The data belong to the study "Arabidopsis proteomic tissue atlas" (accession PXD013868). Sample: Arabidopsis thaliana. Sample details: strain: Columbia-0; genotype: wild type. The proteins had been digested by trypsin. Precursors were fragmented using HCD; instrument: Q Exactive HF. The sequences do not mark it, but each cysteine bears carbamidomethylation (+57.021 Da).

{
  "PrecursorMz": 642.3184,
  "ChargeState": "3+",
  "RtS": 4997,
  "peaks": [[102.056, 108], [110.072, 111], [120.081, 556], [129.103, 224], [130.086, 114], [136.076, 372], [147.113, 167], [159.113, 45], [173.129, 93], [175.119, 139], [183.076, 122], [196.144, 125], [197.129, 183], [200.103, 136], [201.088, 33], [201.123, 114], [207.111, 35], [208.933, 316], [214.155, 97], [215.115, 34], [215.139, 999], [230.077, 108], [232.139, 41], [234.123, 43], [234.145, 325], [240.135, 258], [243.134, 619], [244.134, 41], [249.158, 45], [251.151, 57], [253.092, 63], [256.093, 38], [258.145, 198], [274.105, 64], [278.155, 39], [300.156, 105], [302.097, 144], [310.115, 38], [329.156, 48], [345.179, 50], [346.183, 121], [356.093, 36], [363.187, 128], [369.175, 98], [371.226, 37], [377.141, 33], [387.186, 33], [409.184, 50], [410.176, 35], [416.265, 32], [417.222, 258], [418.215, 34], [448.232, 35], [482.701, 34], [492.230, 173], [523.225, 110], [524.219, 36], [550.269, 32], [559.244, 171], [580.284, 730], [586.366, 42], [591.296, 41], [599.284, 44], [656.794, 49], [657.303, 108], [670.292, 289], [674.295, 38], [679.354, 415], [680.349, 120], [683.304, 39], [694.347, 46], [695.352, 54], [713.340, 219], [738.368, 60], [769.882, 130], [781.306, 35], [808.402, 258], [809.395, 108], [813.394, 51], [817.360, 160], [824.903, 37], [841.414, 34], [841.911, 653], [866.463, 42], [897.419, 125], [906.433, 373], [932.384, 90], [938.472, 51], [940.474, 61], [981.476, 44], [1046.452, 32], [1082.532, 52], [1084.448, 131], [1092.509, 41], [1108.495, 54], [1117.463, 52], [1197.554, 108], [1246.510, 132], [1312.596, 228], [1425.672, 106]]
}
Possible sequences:
1) IEGSLLDDTDKFVEESK, probability 0.99
Modifications: none
Calculated mass: 1923.9313 Da
Precursor mass error: +1.1 ppm
Intensity explained: 51%
Observed mass: 1923.933 Da
Peaks accounted for: {"y1+ +K": 147.113, "y2+ +S": 234.145, "y3+ +E": 363.187, "y4+ +E": 492.230, "y5+ +V": 591.296, "y6+ +F": 738.368, "y7+ +K": 866.463, "y8+ +D": 981.476, "y9+ +T": 1082.532, "y10+ +D": 1197.554, "y10++": 599.284, "y11+ +D": 1312.596, "y11++": 656.794, "y12+ +L": 1425.672, "y12++": 713.340, "y13++ +L": 769.882, "y14++ +S": 813.394, "y15++ +G": 841.911, "y16++ +E": 906.433, "b2+ +IE": 243.134, "b3+ +G": 300.156, "b4+ +S": 387.186, "y1-H2O+": 129.103, "y1-NH3+": 130.086, "y3-H2O+": 345.179, "y16-H2O++": 897.419, "b4-H2O+": 369.175, "a2+": 215.139, "int. SL-CO": 173.129, "int. SL": 201.123, "int. GSL-H2O": 240.135, "int. EGS-H2O": 256.093, "int. GSL": 258.145, "int. EGS": 274.105, "int. GSLL": 371.226, "imm E": 102.056, "imm F": 120.081}